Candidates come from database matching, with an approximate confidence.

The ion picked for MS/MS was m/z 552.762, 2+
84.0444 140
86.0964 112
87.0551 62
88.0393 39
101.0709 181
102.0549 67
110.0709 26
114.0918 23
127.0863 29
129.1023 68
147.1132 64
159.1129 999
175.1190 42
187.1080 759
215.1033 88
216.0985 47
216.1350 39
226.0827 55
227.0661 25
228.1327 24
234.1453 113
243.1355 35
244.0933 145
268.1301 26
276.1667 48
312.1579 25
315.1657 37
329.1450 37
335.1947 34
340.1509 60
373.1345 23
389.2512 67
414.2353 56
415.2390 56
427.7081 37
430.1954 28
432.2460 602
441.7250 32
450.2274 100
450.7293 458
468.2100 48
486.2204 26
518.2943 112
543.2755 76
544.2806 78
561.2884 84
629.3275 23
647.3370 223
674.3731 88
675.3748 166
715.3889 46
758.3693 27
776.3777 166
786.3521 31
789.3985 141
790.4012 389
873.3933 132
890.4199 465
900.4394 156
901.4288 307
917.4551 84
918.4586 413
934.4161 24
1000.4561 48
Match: DVNEEEITR (firm)
Modified residues: none | Formula: C44H73N13O20 | Monoisotopic mass: 1103.5095 Da | Explained intensity: 32% | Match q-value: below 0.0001 | From protein: protein-serine/threonine phosphatase (PP2CHN, S8F9U5) | Measured neutral mass: 1103.509 Da
Ions assigned: 84.0444 Imm-E-18 | 86.0964 Imm-L/I | 87.0551 Imm-N | 88.0393 a1 | 102.0549 Imm-E | 175.1190 y1 | 187.1080 a2 | 215.1033 b2 | 276.1667 y2 | 315.1657 y5-18(2+) | 329.1450 b3 | 373.1345 NEE internal | 389.2512 y3 | 518.2943 y4 | 629.3275 y5-18 | 647.3370 y5 | 758.3693 y6-18 | 776.3777 y6 | 873.3933 y7-17 | 890.4199 y7
Looks chimeric with: SVQDLEPTSK/2 at m/z 552.28, with 147.1132 y1 | 234.1453 y2 | 335.1947 y3 | 430.1954 b4 | 432.2460 y4 | 543.2755 b5 | 561.2884 y5 | 674.3731 y6 | 789.3985 y7 | 917.4551 y8

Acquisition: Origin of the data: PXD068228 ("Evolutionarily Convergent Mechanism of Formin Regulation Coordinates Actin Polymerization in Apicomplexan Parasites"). This one is from Toxoplasma gondii ME49. Recorded for this sample: strain: ME49; extract: in-gel tryptic digest. The proteins underwent trypsin digestion. The spectra were recorded on Orbitrap Eclipse.